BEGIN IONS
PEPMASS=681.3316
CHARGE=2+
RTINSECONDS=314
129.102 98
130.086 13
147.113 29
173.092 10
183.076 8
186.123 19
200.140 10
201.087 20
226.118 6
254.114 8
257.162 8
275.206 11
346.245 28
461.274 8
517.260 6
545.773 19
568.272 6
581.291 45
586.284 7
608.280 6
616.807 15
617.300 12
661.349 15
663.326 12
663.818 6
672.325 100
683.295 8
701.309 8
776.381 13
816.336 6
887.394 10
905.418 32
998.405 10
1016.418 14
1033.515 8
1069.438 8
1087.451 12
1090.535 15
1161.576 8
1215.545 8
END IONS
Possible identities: {"EAAGKEDAEDAKK": "confident"}
Mods: none; Monoisotopic mass: 1360.6470 Da; Bonds covered: 11 of 12; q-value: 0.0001
Identified fragments: 147.11 (y1); 275.21 (y2); 346.25 (y3); 461.27 (y4); 661.35 (y6); 776.38 (y7); 905.42 (y8); 1033.52 (y9); 517.26 (y9++); 1090.54 (y10); 545.77 (y10++); 1161.58 (y11); 581.29 (y11++); 616.81 (y12++); 201.09 (b2); 586.28 (b6); 701.31 (b7); 1016.42 (b10); 1087.45 (b11); 1215.55 (b12); 608.28 (b12++); 129.10 (y1-H2O); 130.09 (y1-NH3); 183.08 (b2-H2O); 254.11 (b3-H2O); 568.27 (b6-H2O); 683.30 (b7-H2O); 998.41 (b10-H2O); 1069.44 (b11-H2O); 173.09 (a2); 672.33 (parent-H2O++); 186.12 (int. GK); 200.14 (int. AK); 257.16 (int. AGK)

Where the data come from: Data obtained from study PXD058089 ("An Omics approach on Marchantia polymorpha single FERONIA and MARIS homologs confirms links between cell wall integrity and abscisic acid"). The sample was taken from Marchantia polymorpha. The sample: run type: fraction series; material: thallus with rhizoids; pooled conditions: Tak-1, Tak-2, Mpfer-1, Mpmri-1; extract: strong cation exchange fractionation; fraction: SCX fraction 7. The protease here was trypsin. Fragment spectra were generated by HCD and measured on Q Exactive Plus.